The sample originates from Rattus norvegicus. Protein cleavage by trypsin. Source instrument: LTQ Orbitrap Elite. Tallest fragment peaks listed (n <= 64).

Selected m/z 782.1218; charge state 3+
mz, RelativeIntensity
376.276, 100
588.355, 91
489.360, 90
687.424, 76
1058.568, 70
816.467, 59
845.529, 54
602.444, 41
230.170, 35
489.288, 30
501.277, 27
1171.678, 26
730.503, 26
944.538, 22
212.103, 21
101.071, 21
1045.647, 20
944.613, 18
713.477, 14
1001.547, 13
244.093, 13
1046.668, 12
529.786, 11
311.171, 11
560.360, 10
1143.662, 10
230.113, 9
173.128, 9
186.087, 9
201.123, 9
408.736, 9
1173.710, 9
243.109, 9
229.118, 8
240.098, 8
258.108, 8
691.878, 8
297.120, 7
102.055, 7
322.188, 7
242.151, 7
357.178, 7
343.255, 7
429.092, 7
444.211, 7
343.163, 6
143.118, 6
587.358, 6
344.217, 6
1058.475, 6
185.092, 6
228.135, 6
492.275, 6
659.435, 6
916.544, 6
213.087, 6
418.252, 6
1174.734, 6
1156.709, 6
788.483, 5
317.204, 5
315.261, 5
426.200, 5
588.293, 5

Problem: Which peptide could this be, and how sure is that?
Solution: (tmt)-STAVVEQGGIQTVDQLIK(tmt)
How sure: 0.99

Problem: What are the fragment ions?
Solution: 376.276 y1+, 588.355 b4+, 489.360 y2+, 687.424 b5+, 1058.568 b9+, 816.467 b6+, 845.529 y5+, 602.444 y3+, 230.170 tag ion, 489.288 b3+, 730.503 y4+, 212.103 internal-QT-H2O, 101.071 Q immonium, 1045.647 y7+, 713.477 y4-NH3+, 1001.547 b8+, 244.093 internal-DQ, 560.360 a4+, 230.113 internal-QT, 173.128 internal-TV-CO, 186.087 internal-QG, 201.123 internal-TV, 1173.710 y8+, 243.109 internal-QGG, 229.118 internal-VE, 240.098 internal-EQ-H2O, 258.108 internal-EQ, 102.055 E immonium, 242.151 internal-IQ, 357.178 internal-VEQ, 444.211 internal-QTVD, 343.163 internal-VDQ, 587.358 y8++, 228.135 internal-GGI, 418.252 b2+, 317.204 b1+